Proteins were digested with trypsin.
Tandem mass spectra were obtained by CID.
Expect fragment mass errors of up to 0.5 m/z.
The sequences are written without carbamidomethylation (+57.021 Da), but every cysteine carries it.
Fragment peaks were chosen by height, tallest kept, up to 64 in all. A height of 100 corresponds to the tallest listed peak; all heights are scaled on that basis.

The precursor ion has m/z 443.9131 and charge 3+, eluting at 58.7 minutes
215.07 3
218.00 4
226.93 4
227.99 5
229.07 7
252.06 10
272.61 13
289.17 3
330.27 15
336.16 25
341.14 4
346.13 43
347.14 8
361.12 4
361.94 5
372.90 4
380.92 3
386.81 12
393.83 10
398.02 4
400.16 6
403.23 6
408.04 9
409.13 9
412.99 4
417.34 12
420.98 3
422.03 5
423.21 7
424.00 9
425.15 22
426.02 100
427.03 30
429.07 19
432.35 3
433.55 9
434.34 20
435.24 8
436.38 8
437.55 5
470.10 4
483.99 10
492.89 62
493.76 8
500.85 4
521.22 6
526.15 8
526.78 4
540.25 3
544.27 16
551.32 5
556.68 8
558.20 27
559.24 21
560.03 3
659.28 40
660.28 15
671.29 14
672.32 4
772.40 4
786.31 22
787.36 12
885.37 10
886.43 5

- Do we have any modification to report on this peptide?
  No, there is none to report.

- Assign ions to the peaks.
  y2 (218.00), b2 (229.07), y6²⁺ (272.61), y3 (289.17), y7²⁺ (330.27), b6²⁺ (336.16), y4 (346.13), y8²⁺ (386.81), b7²⁺ (393.83), b8-H2O²⁺ or y9-H2O²⁺ (434.34), b9²⁺ (492.89), b10²⁺ (521.22), b5-H2O (540.25), y6 (544.27), y11²⁺ (551.32), b11²⁺ (556.68), b5 (558.20), y7 (659.28), y7 iso1 (660.28), b6 (671.29), b6 iso1 (672.32), y8 (772.40), b7 (786.31), b7 iso1 (787.36), b8 or y9 (885.37)

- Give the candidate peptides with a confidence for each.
  VESEILDVVGAAK
Confidence: secure

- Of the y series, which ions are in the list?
  y2, y3, y4, y6, y7, y8 and y11.

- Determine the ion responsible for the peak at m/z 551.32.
  m/z 551.32, ion y11²⁺, the last 11 residues (SEILDVVGAAK), charge 2+.

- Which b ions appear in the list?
  b2, b5, b6, b7, b9, b10 and b11.

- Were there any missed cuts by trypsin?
  Count: 0.